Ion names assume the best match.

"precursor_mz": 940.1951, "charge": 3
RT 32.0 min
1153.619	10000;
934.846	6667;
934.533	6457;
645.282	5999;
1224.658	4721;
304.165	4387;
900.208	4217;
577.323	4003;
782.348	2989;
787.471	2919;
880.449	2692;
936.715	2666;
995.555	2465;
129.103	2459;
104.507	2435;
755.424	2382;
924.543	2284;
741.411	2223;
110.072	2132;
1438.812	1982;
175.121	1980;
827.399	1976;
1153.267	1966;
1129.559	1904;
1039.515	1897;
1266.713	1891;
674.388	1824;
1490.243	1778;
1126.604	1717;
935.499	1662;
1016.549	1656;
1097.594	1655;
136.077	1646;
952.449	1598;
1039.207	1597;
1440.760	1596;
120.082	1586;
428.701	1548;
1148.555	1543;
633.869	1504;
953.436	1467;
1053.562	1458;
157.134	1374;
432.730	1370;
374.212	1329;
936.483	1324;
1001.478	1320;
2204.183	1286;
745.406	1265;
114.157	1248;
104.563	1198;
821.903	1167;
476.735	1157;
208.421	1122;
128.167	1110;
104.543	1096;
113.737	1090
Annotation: {"175.121": "y1", "674.388": "y6", "787.471": "y7", "924.543": "y8", "995.555": "y9", "1153.619": "y11", "577.323": "y11(2+)", "1266.713": "y12", "633.869": "y12(2+)", "741.411": "y14(2+)", "1224.658": "b12", "1438.812": "b14", "1016.549": "b20(2+)", "157.134": "a2", "110.072": "H immonium"}
Best hit: ALTEIARPDTGVITNIGTAHLELLGSR
ID confidence: 90%
Formula: C122H208N36O40
Calculated mass: 2817.5349 Da
Precursor error: +10.1 ppm
Matched intensity: 33%
Order not fixed by the main ion series: A1-V12, G17-T18, E22-S26

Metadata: The sample was taken from Acididesulfobacillus acetoxydans. The sample: strain: DSM 29876; material: cells; medium: anoxic basal medium with glycerol and yeast extract; time: mid-exponential phase; treatment: nitrate as electron acceptor (20 mM nitrate). The protein sample was treated with trypsin for digestion. Acquisition: HCD on Orbitrap Exploris 480.